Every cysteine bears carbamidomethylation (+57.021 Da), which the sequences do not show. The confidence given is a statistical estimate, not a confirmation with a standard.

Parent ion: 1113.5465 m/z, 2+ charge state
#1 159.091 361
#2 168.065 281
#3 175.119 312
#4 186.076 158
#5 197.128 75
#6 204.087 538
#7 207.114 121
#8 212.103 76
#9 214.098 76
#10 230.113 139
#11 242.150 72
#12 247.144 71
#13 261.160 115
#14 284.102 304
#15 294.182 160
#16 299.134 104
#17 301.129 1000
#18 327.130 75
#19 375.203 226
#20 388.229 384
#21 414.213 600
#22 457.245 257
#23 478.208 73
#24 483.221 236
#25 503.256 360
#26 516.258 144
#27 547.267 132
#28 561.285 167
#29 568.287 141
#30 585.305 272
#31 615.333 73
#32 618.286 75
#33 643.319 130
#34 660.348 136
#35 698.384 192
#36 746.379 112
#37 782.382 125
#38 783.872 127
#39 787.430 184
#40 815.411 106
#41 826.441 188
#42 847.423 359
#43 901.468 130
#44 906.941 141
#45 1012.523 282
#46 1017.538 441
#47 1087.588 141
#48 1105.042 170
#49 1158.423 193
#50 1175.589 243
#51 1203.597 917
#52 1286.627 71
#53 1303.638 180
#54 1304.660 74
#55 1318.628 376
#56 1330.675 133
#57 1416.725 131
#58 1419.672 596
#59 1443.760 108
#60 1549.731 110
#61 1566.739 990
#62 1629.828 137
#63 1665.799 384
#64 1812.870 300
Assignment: WNIFVFTDGEGITKDDNVR
How sure: 99%
Mods: none | Formula: C100H148N26O32 | Calculated mass: 2225.0753 Da | Mass error: +1.4 ppm | Intensity explained: 61% | Bond coverage: 14 of 18 | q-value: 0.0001 | Species: Dreissena polymorpha | Precursor neutral mass: 2225.078 Da | Order not shown by the fragments: W1-N2, G9-E10, G11-I12, N17-V18
Labelled peaks:
imm(W)	159.091
y1+	175.119
int FV	247.144
int IF	261.160
b2-NH3+	284.102
b2+	301.129
int NIF	375.203
y3+	388.229
b3+	414.213
y4+	503.256
b4+	561.285
y5+	618.286
b5-NH3+	643.319
b5+	660.348
y6+	746.379
y14++	783.872
y7+	847.423
y16++	906.941
y9+	1017.538
p-NH3++	1105.042
y11+	1203.597
y12+	1318.628
y13+	1419.672
y14+	1566.739
y15+	1665.799
y16+	1812.870

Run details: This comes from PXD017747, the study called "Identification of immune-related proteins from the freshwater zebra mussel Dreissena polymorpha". This sample is of Dreissena polymorpha origin. The proteins underwent trypsin digestion. The spectra were recorded on Q Exactive HF.